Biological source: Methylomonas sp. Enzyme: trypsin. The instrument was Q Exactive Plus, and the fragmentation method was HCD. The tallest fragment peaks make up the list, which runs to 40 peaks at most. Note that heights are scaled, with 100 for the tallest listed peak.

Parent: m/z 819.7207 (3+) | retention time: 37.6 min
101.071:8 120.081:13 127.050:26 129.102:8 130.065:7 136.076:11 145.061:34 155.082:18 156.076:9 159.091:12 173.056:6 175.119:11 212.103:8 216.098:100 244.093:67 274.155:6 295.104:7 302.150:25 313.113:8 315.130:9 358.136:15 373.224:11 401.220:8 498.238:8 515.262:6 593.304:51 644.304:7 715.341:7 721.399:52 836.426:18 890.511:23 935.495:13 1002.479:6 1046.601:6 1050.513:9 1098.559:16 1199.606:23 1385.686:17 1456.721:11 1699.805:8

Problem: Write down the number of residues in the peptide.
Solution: The peptide is 21 residues long.

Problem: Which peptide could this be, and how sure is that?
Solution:
  [+57.0215]-DANPGFVNEAWTYVDKPGTYR, probability 90%

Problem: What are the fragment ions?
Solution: y1 at 175.12 | y5 at 593.30 | y6 at 721.40 | y7 at 836.43 | y8 at 935.50 | y9 at 1098.56 | y10 at 1199.61 | y11 at 1385.69 | y12 at 1456.72 | y14 at 1699.81 | y18++ at 1050.51 | b1 at 173.06 | b2 at 244.09 | b3 at 358.14 | a1 at 145.06 | a2 at 216.10 | PG internal at 155.08 | NP internal at 212.10 | PGF internal at 302.15 | NEA internal at 315.13 | PGFV internal at 401.22 | PGFVN internal at 515.26 | PGFVNE internal at 644.30 | immonium F at 120.08 | immonium Y at 136.08 | immonium W at 159.09

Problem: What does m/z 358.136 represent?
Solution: Peak at m/z 358.136, assigned b3: the first 3 residues (DAN), charge 1+.